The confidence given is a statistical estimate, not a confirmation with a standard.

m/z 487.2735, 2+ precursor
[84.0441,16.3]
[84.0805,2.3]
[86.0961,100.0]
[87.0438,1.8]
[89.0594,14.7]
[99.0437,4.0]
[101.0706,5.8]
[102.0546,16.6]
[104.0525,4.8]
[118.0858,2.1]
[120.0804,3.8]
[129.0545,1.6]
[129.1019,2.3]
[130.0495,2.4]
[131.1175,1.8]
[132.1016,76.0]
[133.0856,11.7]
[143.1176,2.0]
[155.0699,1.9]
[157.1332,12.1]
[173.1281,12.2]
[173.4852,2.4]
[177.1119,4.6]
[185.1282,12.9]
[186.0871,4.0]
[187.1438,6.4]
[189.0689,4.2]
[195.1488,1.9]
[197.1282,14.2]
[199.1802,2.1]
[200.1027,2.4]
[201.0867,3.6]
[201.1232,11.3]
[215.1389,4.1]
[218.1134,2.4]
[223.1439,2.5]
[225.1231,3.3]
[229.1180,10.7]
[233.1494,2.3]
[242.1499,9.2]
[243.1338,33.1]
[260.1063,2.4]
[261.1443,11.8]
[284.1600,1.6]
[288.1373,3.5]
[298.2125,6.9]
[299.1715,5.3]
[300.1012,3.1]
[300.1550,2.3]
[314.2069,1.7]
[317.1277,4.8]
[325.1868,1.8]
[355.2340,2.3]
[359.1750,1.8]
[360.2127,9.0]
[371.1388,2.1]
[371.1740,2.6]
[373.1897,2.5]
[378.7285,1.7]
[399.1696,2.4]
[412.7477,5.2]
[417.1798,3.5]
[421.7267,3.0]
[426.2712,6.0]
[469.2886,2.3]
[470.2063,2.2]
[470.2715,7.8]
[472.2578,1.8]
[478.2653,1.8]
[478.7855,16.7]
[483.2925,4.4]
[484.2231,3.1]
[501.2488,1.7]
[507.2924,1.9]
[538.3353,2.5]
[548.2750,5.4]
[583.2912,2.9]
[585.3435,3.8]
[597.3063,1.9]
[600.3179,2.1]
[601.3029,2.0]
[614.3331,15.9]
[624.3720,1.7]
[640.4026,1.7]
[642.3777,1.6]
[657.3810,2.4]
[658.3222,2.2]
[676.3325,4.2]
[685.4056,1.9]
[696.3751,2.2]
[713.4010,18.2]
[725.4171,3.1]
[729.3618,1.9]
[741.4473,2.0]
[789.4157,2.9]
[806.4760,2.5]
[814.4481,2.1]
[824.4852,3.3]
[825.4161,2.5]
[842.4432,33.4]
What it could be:
1. ALLQGMVEL (confidence 0.99)
Modifications: none; Chemical formula: C43H76N10O13S; Precursor mass error: +1.1 ppm; Intensity explained: 68%; Cleavages seen: 7 of 8; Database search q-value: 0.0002; From protein: Nesprin-2 (SYNE2, Q8WXH0); Taxon: Homo sapiens; Precursor neutral mass: 972.532 Da
Explained peaks: 132.1016 y1; 261.1443 y2; 360.2127 y3; 548.2750 y5; 676.3325 y6; 789.4157 y7; 185.1282 b2; 298.2125 b3; 426.2712 b4; 483.2925 b5; 614.3331 b6; 713.4010 b7; 842.4432 b8; 243.1338 y2-H2O; 658.3222 y6-H2O; 597.3063 b6-NH3; 696.3751 b7-NH3; 825.4161 b8-NH3; 157.1332 a2; 685.4056 a7; 814.4481 a8; 478.2653 prec-H2O++; 186.0871 int(QG); 189.0689 int(GM); 201.1232 int(VE-CO); 229.1180 int(VE); 242.1499 int(LQ); 288.1373 int(GMV); 299.1715 int(LQG); 317.1277 int(QGM); 355.2340 int(LLQ); 417.1798 int(GMVE); 84.0441 Imm-E-H2O; 86.0961 Imm-L/I; 101.0706 Imm-Q; 102.0546 Imm-E; 104.0525 Imm-M

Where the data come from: The specimen is from Homo sapiens. Recorded for this sample: run type: fraction series; strain: SK-N-MC expressing HLA-A*02:01; material: cells; health: Ewing sarcoma; treatment: interferon gamma; dose: 100 IU/mL; time: 24 h; extract: HLA class I peptides (bb7.2 immunoprecipitation); fraction: 1. The peptides under study were measured in the absence of a protease digestion step. The instrument was Orbitrap Fusion, and the fragmentation method was HCD.